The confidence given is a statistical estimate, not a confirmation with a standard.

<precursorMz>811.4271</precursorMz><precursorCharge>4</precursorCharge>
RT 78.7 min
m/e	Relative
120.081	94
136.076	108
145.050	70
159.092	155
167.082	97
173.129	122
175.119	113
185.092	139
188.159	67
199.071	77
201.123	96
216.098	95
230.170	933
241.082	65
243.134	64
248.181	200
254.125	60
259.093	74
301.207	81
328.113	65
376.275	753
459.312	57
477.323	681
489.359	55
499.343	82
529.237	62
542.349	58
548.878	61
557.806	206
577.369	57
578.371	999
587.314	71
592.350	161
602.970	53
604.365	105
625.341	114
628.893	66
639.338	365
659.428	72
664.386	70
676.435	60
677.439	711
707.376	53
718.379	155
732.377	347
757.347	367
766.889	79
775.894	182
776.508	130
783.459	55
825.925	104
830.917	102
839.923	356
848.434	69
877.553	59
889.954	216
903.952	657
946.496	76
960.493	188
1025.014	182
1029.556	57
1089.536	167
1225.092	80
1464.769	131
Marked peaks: imm(Y) at 136.08 | imm(W) at 159.09 | internal TV-CO at 173.13 | internal TV at 201.12 | internal SQ at 216.10 | whole tag at 230.17 | internal EE-H2O at 241.08 | internal EL at 243.13 | b2-NH3 at 254.13 | internal EE at 259.09 | y1 at 376.28 | y2-H2O at 459.31 | y2 at 477.32 | b4 at 529.24 | b7(2+) at 557.81 | y3 at 578.37 | b12(3+) at 602.97 | b8(2+) at 639.34 | y4-H2O at 659.43 | y4 at 677.44 | b9(2+) at 732.38 | b6 at 757.35 | b10-H2O(2+) at 766.89 | b10(2+) at 775.89 | y5 at 776.51 | b11-H2O(2+) at 830.92 | b11(2+) at 839.92 | y6 at 877.55 | b12(2+) at 903.95 | b13(2+) at 960.49 | b14(2+) at 1025.01 | b15(2+) at 1089.54 | b18-H2O(2+) at 1225.09
Peptide candidates: {"NREELDK[+229.1629]YWSQQIEESTTVVTTK[+229.1629]": "99%"}
Modified residues: a TMT 6/10/11-plex tag on K7 and a TMT 6/10/11-plex tag on K23
Precursor mass error: -2.4 ppm
Share of listed intensity explained: 75%
Cleavages seen: 17 of 22
From protein: Keratin, type I cytoskeletal 18 (Krt18, P05784)
Residues: 256-278
Species: Mus musculus
Residues whose order the peaks leave open: N1-E4, L5-D6, S16-T17

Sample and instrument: Source organism: Mus musculus. Sample details: material: liver. Enzyme: trypsin. Instrument = Q Exactive HF.